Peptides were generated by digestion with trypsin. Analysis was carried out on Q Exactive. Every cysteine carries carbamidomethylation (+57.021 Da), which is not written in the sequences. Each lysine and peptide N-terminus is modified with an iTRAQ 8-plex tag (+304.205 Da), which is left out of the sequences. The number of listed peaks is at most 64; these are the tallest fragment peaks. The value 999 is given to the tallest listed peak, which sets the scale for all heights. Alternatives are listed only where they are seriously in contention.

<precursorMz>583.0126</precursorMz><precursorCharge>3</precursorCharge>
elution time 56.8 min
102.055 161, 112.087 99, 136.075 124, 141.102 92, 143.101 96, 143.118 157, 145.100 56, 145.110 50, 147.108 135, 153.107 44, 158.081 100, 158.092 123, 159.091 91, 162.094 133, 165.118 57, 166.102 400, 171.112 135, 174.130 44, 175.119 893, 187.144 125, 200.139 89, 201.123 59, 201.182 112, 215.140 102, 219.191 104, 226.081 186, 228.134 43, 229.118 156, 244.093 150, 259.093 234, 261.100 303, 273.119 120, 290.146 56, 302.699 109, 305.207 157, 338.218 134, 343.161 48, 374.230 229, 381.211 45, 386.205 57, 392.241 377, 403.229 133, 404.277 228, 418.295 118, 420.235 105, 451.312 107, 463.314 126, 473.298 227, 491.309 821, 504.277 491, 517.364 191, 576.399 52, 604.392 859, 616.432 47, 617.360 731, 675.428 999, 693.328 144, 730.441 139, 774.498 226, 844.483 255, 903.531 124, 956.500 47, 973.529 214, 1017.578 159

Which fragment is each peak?
mz,ion
102.055,imm(E)
112.087,imm(R-NH3)
143.118,int(AV-CO)
158.092,y1-NH3
171.112,int(AV)
175.119,y1
187.144,int(LT-CO)
200.139,int(NL-CO)
201.123,int(VE-CO)
215.140,int(LT)
226.081,int(EN-H2O)
228.134,int(NL)
229.118,int(VE)
244.093,int(EN)
273.119,y2-NH3
290.146,y2
343.161,int(VEN)
386.205,y3-NH3
392.241,b1
403.229,y3
463.314,a2
473.298,b2-H2O
491.309,b2
504.277,y4
576.399,a3
604.392,b3
617.360,y5
675.428,b4
730.441,y6
774.498,b5
844.483,y7
903.531,b6
956.500,y8-NH3
973.529,y8
1017.578,b7

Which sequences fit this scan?
SVLAVENLLTLDR, 0.99